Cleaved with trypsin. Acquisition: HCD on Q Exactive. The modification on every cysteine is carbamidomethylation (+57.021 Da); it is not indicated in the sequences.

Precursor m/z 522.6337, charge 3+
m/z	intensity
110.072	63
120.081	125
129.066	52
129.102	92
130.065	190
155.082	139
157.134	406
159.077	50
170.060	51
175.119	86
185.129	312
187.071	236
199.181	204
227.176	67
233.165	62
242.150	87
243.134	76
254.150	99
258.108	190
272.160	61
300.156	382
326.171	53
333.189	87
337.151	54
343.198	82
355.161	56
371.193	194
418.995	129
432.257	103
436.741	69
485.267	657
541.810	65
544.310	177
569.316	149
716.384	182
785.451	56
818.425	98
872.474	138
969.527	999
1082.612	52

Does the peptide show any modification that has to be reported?
Modifications to report: none.

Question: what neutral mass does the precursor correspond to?
It is 1564.879 Da, since (m/z − 1.00728) × 3 gives that value.

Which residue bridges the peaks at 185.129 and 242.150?
The step is 57.021; glycine (G) has residue mass 57.021 and matches it.

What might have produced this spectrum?
1) IAGELLPGVFHVSAR | 99%

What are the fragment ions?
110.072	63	H immonium
120.081	125	F immonium
129.066	52	internal AG
129.102	92	n/a
130.065	190	n/a
155.082	139	internal PG
157.134	406	a2
159.077	50	internal SA
170.060	51	n/a
175.119	86	y1
185.129	312	b2
187.071	236	internal GE
199.181	204	internal LL-CO
227.176	67	internal LL
233.165	62	n/a
242.150	87	b3
243.134	76	internal EL
254.150	99	internal PGV
258.108	190	internal AGE
272.160	61	n/a
300.156	382	internal GEL
326.171	53	n/a
333.189	87	y3
337.151	54	n/a
343.198	82	a4
355.161	56	n/a
371.193	194	b4
418.995	129	n/a
432.257	103	y4
436.741	69	y8^2
485.267	657	y9^2
541.810	65	y10^2
544.310	177	n/a
569.316	149	y5
716.384	182	y6
785.451	56	n/a
818.425	98	n/a
872.474	138	y8
969.527	999	y9
1082.612	52	y10

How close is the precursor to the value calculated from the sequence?
Calculated m/z: 522.6315; error: +4.3 ppm.

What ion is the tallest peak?
The ion at m/z 969.527 is y9, corresponding to the last 9 residues (PGVFHVSAR), charge 1+.

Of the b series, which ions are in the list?
b2, b3 and b4.